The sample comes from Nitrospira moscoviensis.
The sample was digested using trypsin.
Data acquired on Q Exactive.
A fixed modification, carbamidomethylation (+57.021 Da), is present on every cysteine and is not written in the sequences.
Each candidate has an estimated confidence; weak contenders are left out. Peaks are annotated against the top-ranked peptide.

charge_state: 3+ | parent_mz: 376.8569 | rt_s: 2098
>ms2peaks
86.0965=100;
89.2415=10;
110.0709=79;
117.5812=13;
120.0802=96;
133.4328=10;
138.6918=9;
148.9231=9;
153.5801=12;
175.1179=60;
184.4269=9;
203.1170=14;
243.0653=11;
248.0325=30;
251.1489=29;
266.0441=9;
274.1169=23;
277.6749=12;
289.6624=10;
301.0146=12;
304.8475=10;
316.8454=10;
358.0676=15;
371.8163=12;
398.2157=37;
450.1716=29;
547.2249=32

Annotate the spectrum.
175.1179 is y1 +R | 450.1716 is y3 +CD | 547.2249 is y4 +P | 274.1169 is y4++ | 398.2157 is b3 +FLH | 251.1489 is internal-LH | 86.0965 is L/I immonium | 110.0709 is H immonium | 120.0802 is F immonium

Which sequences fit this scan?
FLHLAPCDR (99%)

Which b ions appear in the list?
b3.